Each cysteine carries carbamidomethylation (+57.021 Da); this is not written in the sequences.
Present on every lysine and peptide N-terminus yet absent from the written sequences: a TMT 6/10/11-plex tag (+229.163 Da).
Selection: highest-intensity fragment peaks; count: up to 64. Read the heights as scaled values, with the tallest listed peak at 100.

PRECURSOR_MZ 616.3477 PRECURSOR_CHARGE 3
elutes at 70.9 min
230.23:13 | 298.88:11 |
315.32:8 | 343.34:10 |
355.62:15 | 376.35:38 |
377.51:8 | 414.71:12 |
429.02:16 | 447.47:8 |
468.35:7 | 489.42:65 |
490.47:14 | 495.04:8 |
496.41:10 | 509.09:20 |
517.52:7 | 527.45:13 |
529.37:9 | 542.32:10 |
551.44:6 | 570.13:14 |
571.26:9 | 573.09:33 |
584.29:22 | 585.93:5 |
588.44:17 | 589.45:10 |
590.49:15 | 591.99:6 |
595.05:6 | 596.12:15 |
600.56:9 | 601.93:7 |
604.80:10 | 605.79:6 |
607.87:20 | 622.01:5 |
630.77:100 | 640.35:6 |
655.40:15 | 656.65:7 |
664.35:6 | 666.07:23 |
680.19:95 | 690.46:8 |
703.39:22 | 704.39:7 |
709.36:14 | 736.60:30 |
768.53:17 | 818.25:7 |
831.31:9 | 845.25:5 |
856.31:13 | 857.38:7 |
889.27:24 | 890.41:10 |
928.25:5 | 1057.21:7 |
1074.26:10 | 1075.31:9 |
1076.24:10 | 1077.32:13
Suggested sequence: THQLFCQDVLK
Match probability: 99%
Competing matches: -
Mods: only the fixed ones; Calculated monoisotopic mass: 1846.0177 Da; Mass error: +1.9 ppm; Matched intensity: 57%; Backbone bonds with an ion: 9 of 10; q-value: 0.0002; From protein: UDP-glucose:glycoprotein glucosyltransferase 2 (UGGT2, Q9NYU1); Precursor neutral mass: 1846.021 Da
Ions assigned:
298.88  b_3++
376.35  y_1
377.51  y_1 13C
429.02  b_5++
468.35  b_2
489.42  y_2
490.47  y_2 13C
496.41  y_6++
509.09  b_6++
570.13  y_7++
573.09  b_7++
588.44  y_3
596.12  b_3
630.77  b_8++
680.19  b_9++
690.46  y_9++
703.39  y_4
704.39  y_4 13C
709.36  b_4
736.60  b_10++
831.31  y_5
856.31  b_5
857.38  b_5 13C

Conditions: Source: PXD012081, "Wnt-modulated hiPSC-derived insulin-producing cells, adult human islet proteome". The biological material was derived from Homo sapiens. Experimental condition: run type: fraction series; material: hiPSC-derived pancreatic endocrine cells and adult pancreatic islets (mixed in TMT pool); extract: basic pH reversed-phase peptide fraction. The proteins underwent trypsin digestion. Run on Orbitrap Fusion, fragmented with CID. MS2 resolution: low (0.5 m/z tolerance).